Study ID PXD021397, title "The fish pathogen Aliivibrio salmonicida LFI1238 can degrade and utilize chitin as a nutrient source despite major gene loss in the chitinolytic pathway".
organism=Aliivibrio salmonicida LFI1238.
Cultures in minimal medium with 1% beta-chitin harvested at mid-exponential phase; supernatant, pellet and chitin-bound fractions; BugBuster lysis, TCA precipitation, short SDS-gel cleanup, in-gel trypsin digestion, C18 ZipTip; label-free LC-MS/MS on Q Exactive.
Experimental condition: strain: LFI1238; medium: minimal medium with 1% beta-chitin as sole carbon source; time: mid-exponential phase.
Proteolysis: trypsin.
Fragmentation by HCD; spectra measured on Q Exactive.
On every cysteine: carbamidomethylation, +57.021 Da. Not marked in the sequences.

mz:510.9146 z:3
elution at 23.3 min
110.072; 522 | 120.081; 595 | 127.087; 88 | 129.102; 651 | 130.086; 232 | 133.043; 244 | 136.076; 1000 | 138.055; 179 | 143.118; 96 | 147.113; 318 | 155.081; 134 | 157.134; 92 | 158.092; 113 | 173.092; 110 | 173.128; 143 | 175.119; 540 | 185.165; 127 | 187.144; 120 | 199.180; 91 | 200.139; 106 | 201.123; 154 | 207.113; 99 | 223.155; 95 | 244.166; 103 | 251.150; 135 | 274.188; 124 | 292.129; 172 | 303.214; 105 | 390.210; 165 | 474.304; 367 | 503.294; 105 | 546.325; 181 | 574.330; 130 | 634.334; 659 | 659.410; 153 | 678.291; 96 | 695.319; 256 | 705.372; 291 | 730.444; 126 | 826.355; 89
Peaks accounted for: 175.119 -> y1+ | 274.188 -> y2+ | 474.304 -> y4+ | 634.334 -> y5+ | 705.372 -> y6+ | 200.139 -> b2+ | 695.319 -> b6+ | 826.355 -> b7+ | 158.092 -> y1-NH3+ | 678.291 -> b6-NH3+ | 120.081 -> immonium F | 133.043 -> immonium C(cam)
Peptide matches:
  KAM[Oxidation]FSNMACSLVR, probability 98%
Mods: oxidation on M3; Elemental formula: C63H107N19O19S3; Calculated mass: 1529.7153 Da; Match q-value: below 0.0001; Neutral mass: 1529.722 Da
Probable co-eluting peptide: AGYAIGASLAK/2 at m/z 511.29, with 147.113 -> y1+ | 292.129 -> b3+ | 546.325 -> y6+ | 659.410 -> y7+ | 730.444 -> y8+